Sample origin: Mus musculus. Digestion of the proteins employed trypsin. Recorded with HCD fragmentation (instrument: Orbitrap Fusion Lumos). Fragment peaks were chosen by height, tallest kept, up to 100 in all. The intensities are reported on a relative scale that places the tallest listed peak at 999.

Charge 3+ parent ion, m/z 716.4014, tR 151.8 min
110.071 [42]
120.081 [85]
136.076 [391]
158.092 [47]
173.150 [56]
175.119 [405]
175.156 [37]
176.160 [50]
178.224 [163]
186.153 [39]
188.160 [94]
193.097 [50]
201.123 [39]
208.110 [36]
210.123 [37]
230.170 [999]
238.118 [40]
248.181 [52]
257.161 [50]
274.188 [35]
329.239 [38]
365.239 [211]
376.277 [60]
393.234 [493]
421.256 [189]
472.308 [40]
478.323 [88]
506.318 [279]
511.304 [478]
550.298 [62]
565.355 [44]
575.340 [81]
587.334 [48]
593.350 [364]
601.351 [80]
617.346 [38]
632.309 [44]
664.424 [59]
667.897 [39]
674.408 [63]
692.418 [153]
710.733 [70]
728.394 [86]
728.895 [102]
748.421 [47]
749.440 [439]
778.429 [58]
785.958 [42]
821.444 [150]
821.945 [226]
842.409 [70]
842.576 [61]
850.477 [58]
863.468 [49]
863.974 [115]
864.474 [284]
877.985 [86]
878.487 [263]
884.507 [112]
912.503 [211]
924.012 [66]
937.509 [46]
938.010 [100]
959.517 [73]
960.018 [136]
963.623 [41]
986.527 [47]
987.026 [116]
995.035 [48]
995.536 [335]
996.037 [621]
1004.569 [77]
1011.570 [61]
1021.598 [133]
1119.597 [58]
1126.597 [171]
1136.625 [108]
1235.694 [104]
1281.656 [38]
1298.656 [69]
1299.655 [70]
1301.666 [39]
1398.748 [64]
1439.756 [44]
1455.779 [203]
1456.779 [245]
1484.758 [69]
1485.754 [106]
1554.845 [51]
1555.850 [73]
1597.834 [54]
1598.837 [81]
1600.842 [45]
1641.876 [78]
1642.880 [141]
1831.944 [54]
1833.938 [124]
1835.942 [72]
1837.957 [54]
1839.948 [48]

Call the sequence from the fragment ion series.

Precursor (3+) at m/z 716.4014: neutral mass 2146.182 Da.

The y-ion series, read from the C-terminus, with a start of 19.018 (water plus a proton):
y1 175.119: +156.101 = R
y2 274.188: +99.069 = V
y3 421.256: +147.068 = F
y4 550.298: +129.042 = E
y6 1021.598: +471.300 = tentatively K(+229.16) + N, order unknown
y7 1136.625: +115.027 = D
y8 1235.694: +99.069 = V
y9 1398.748: +163.054 = Y
y10 1455.779: +57.031 = G
y11 1554.845: +99.066 = V
y12 1641.876: +87.031 = S
Step from the last y ion to MH+: 505.31 = tentatively L/I + Y, after taking off the terminal +229.16, order unknown

Start at 1.007 (a proton) and follow the b series from the N-terminus:
b1 393.234: +392.227 = Y with the terminal +229.16
b2 506.318: +113.084 = L/I
b3 593.350: +87.032 = S
b4 692.418: +99.068 = V
b5 749.440: +57.022 = G
b6 912.503: +163.063 = Y
b7 1011.570: +99.067 = V
b8 1126.597: +115.027 = D

Together the steps give (tmt)-YLSVGYVD<471.300>EFVR, with each open stretch written as its mass. I and L are not distinguished.

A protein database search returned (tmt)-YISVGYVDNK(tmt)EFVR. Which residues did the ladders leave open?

The gap of 471.300 is NK(tmt), calculated 471.301.
The peptide's calculated mass is 2146.183 Da.

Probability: 99%
Peak assignments:
m/z 230.170: intact tag
m/z 393.234: b1
m/z 511.304: y6²⁺
m/z 749.440: b5
m/z 175.119: y1
m/z 136.076: Imm-Y
m/z 593.350: b3
m/z 506.318: b2
m/z 1456.779: y10 iso1
m/z 821.945: y12²⁺ iso1
m/z 365.239: a1
m/z 912.503: b6
m/z 1455.779: y10
m/z 421.256: y3
m/z 1126.597: b8
m/z 692.418: b4
m/z 821.444: y12²⁺
m/z 1642.880: y12 iso1
m/z 1021.598: y6
m/z 863.974: b11²⁺
m/z 884.507: a6
m/z 1136.625: y7
m/z 1235.694: y8
m/z 728.895: y10²⁺ iso1
m/z 938.010: b12²⁺ iso1
m/z 478.323: a2
m/z 728.394: y10²⁺
m/z 877.985: y13²⁺
m/z 120.081: Imm-F
m/z 575.340: b3-H2O
m/z 601.351: internal NK(tmt)E
m/z 1641.876: y12
m/z 1004.569: y6-NH3
m/z 1555.850: y11 iso1
m/z 710.733: precursor-NH3³⁺
m/z 1398.748: y9
m/z 674.408: b4-H2O
m/z 550.298: y4
m/z 1011.570: b7
m/z 664.424: a4
m/z 1119.597: y7-NH3
m/z 1554.845: y11
m/z 257.161: y2-NH3
m/z 587.334: internal DNK(tmt)
m/z 158.092: y1-NH3
m/z 748.421: internal NK(tmt)EF
m/z 937.509: b12²⁺
m/z 565.355: a3
m/z 472.308: internal NK(tmt)
m/z 201.123: internal IS
m/z 274.188: y2